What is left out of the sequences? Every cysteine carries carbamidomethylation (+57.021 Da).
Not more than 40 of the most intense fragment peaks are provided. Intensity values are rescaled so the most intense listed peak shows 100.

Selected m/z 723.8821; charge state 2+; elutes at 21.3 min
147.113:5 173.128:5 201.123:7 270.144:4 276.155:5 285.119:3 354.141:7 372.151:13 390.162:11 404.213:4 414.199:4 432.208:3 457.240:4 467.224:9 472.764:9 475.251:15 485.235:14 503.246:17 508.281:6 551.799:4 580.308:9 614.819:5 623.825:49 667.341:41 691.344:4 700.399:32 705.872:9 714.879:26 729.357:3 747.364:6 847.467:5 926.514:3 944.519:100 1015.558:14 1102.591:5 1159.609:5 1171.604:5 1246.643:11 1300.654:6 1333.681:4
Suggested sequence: ISSGSAPFPKAQEK [firm, 99%]
Mass error: -1.2 ppm; Share of listed intensity explained: 89%; Backbone bonds with an ion: 12 of 13
Assigned peaks: 147.113 (y(1)), 173.128 (a(2)), 201.123 (b(2)), 270.144 (b(3)-H2O), 276.155 (y(2)), 404.213 (y(3)), 414.199 (b(5)-H2O), 432.208 (b(5)), 457.240 (y(4)-H2O), 472.764 (y(8)++), 475.251 (y(4)), 485.235 (b(6)-H2O), 503.246 (b(6)), 508.281 (y(9)++), 551.799 (y(10)++), 580.308 (y(11)++), 614.819 (y(12)-H2O++), 623.825 (y(12)++), 667.341 (y(13)++), 700.399 (y(6)), 714.879 (parent-H2O++), 729.357 (b(8)-H2O), 747.364 (b(8)), 847.467 (y(7)), 926.514 (y(8)-H2O), 944.519 (y(8)), 1015.558 (y(9)), 1102.591 (y(10)), 1159.609 (y(11)), 1171.604 (b(12)), 1246.643 (y(12)), 1300.654 (b(13)), 1333.681 (y(13))

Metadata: Sample details: run type: standard. For these spectra the fragmentation method was HCD. These are synthetic peptides, not a digest.